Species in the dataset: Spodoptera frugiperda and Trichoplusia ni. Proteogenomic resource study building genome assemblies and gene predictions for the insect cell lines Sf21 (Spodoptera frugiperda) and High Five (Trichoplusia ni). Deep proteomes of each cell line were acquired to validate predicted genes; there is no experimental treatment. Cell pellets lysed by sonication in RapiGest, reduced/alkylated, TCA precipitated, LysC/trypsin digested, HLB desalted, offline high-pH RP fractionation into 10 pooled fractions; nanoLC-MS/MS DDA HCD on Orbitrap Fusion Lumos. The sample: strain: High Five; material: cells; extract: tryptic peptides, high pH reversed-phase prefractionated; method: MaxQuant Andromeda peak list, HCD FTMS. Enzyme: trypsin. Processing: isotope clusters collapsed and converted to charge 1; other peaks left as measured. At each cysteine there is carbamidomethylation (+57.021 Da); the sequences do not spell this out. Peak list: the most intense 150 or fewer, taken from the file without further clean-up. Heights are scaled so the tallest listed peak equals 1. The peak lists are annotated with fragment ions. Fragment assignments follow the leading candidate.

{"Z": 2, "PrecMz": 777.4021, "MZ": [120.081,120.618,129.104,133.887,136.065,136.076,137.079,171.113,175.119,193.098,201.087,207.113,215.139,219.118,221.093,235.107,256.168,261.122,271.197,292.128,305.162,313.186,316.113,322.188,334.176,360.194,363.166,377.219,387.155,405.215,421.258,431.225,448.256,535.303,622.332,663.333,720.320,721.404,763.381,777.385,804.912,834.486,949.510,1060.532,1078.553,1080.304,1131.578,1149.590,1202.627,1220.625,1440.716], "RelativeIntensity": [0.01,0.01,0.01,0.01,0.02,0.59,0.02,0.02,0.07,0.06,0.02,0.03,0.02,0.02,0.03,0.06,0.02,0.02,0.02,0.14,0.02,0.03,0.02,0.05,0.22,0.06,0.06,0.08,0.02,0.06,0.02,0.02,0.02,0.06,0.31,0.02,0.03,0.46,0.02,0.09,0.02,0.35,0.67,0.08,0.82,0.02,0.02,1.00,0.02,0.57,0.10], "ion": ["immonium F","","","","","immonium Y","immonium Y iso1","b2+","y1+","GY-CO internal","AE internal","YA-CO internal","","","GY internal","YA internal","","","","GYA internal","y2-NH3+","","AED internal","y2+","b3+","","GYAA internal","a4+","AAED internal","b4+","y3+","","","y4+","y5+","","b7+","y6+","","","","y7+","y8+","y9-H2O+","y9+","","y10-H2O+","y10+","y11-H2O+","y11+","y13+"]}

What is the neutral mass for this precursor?
1552.790 Da; that is (m/z − 1.00728) times 2.

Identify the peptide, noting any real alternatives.
LGYAAEDIVSNVFR
Confidence in the match: very high

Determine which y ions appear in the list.
y1, y2, y3, y4, y5, y6, y7, y8, y9, y10, y11 and y13.

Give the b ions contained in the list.
b2, b3, b4 and b7.